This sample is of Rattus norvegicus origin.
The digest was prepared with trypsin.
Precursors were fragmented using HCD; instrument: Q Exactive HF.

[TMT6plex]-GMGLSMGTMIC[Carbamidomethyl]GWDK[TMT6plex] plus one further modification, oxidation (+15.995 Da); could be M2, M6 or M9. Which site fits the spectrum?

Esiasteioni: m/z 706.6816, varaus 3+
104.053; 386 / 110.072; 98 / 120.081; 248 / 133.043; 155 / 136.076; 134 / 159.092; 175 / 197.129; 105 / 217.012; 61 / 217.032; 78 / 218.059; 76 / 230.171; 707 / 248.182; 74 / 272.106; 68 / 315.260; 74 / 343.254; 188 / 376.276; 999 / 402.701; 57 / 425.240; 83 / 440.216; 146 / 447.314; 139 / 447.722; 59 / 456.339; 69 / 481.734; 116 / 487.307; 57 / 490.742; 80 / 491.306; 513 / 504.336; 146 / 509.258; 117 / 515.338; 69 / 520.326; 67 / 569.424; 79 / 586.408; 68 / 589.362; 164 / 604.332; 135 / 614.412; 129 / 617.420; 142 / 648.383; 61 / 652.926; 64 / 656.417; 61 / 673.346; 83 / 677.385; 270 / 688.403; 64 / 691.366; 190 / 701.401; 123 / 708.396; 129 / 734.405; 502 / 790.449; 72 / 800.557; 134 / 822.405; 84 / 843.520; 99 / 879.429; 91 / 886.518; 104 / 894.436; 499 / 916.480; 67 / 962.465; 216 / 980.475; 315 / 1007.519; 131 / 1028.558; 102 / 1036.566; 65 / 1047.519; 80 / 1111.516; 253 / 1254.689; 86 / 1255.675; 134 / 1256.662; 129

Supporting ion data: b4 at 604.332 and b5 at 691.366. Fit: M2, not M6. Take b4 at 604.332, b5 at 691.366 and b8 at 980.475: this evidence fits M2 and not M9. The modification sits at M2, so the peptide is [TMT6plex]-GM[Oxidation]GLSMGTMIC[Carbamidomethyl]GWDK[TMT6plex].

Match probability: 99%
Annotated peaks: 376.276 [y1]; 230.171 [whole tag]; 491.306 [y2]; 734.405 [y4]; 894.436 [y5]; 104.053 [Imm-M]; 980.475 [b8]; 677.385 [y3]; 1111.516 [b9]; 962.465 [b8-H2O]; 691.366 [b5]; 159.092 [Imm-W]; 133.043 [Imm-C(cam)]; 604.332 [b4]; 1007.519 [y6]; 879.429 [b7]; 822.405 [b6]; 1047.519 [b9-CH4SO]; 218.059 [internal-C[Carbamidomethyl]G]; 916.480 [b8-CH4SO]; 447.722 [y5(2+)]